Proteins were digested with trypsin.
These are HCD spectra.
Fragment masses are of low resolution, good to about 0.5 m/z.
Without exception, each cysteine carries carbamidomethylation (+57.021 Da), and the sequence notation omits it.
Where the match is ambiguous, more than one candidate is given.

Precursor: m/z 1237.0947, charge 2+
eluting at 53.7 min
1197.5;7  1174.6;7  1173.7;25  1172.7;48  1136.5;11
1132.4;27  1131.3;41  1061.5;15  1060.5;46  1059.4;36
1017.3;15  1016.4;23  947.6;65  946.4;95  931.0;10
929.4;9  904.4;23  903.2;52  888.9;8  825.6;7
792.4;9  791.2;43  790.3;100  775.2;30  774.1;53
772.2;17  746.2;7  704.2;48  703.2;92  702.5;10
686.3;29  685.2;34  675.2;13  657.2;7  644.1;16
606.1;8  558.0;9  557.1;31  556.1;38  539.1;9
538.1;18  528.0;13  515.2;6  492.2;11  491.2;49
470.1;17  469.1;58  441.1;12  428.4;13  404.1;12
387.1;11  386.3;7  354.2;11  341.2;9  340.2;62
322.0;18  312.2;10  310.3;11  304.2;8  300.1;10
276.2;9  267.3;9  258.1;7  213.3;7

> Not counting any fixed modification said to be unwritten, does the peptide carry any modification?
No modification to report.

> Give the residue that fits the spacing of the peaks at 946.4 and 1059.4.
The two peaks differ by 113.0; this matches leucine or isoleucine (L/I), residue mass 113.1.

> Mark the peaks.
276.2: y2+ +EK, 404.1: y3+ +Q, 491.2: y4+ +S, 606.1: y5+ +D, 790.3: y7+ +SP, 946.4: y9+ +GV, 1059.4: y10+ +I, 1172.7: y11+ +I, 1136.5: y21++, 340.2: b3+ +DSH, 469.1: b4+ +E, 556.1: b5+ +S, 903.2: b8+ +FAE, 1016.4: b9+ +L, 1131.3: b10+ +D, 258.1: y2-H2O+, 386.3: y3-H2O+, 387.1: y3-NH3+, 772.2: y7-H2O+, 929.4: y9-NH3+, 322.0: b3-H2O+, 538.1: b5-H2O+, 685.2: b6-H2O+, 441.1: a4+, 675.2: a6+, 746.2: a7+, 703.2: y6+ or b6+, 470.1: b4+ isotope, 492.2: y4+ isotope, 791.2: y7+ isotope, 904.4: b8+ isotope, 1017.3: b9+ isotope, 1132.4: b10+ isotope, 1173.7: y11+ isotope

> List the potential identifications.
1. DSHESFAELDAVIIGVSPDSQEK [99%]